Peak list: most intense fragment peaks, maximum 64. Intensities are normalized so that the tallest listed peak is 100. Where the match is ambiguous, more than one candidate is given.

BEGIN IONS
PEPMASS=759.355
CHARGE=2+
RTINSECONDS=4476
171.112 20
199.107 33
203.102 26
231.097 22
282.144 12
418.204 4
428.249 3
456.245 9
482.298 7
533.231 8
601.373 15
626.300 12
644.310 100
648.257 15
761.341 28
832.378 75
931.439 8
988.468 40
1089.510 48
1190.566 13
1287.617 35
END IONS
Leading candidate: TEPTTGVALDDNER
Match confidence: secure
PTMs: none
Elemental formula: C61H100N18O27
Matched intensity: 91%
Protein: Helicase HerA central domain-containing protein (PP_4448, Q88EL4)
Residues: 301-314
Residues the ladder does not order: T1-E2, N12-R14
Peak annotations:
mz,ion
171.112,int VA
199.107,int PT
203.102,a2
231.097,b2
418.204,y3
456.245,int PTTGV
533.231,y4
644.310,y12^2+
648.257,y5
761.341,y6
832.378,y7
931.439,y8
988.468,y9
1089.510,y10
1190.566,y11
1287.617,y12

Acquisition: Material from Pseudomonas putida KT2440 was analysed. The sample: strain: PaW85 (KT2440 isogenic); material: whole cells; genotype: rluA deletion; medium: M9 glucose + casamino acids; time: mid-log phase. Cleaved with trypsin. Instrument | LTQ Orbitrap XL.